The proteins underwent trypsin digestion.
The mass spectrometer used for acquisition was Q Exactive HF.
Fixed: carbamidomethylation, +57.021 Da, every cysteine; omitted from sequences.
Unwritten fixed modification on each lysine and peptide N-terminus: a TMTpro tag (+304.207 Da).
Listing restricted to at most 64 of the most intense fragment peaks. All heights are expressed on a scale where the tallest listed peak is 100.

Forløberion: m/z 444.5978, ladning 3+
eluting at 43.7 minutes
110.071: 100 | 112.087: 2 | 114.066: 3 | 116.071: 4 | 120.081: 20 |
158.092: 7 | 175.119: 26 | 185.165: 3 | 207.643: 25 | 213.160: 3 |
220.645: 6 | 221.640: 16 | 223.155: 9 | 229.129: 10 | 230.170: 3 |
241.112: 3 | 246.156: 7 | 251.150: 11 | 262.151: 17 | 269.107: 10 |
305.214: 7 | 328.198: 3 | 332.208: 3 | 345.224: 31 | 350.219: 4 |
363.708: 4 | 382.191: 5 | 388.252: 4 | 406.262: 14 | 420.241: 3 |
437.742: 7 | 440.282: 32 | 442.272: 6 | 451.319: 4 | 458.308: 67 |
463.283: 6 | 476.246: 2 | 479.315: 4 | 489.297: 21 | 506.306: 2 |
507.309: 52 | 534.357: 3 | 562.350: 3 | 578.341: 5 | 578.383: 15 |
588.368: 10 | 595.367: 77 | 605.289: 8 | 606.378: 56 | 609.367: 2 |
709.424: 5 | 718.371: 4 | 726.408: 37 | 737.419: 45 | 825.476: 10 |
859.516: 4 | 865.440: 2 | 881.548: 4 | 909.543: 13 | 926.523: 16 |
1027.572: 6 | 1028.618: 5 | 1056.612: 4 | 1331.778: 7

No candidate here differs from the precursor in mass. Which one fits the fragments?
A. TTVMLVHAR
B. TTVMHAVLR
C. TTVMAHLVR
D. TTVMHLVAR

Option D. How many b and y ions match? 11 for A, 12 for B, 10 for C and 14 for D.

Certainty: 0.99
Annotated peaks: [(175.119, "y1"), (246.156, "y2"), (345.224, "y3"), (458.308, "y4"), (595.367, "y5"), (726.408, "y6"), (363.708, "y6²⁺"), (825.476, "y7"), (926.523, "y8"), (406.262, "b1"), (507.309, "b2"), (606.378, "b3"), (737.419, "b4"), (437.742, "b5²⁺"), (158.092, "y1-NH3"), (229.129, "y2-NH3"), (328.198, "y3-NH3"), (578.341, "y5-NH3"), (489.297, "b2-H2O"), (588.368, "b3-H2O"), (479.315, "a2"), (578.383, "a3"), (709.424, "a4"), (1331.778, "parent"), (185.165, "int. LV-CO"), (213.160, "int. LV"), (223.155, "int. HL-CO"), (241.112, "int. MH-CO"), (251.150, "int. HL"), (269.107, "int. MH"), (350.219, "int. HLV"), (382.191, "int. MHL"), (110.071, "imm. H"), (112.087, "imm. R-NH3"), (305.214, "intact tag")]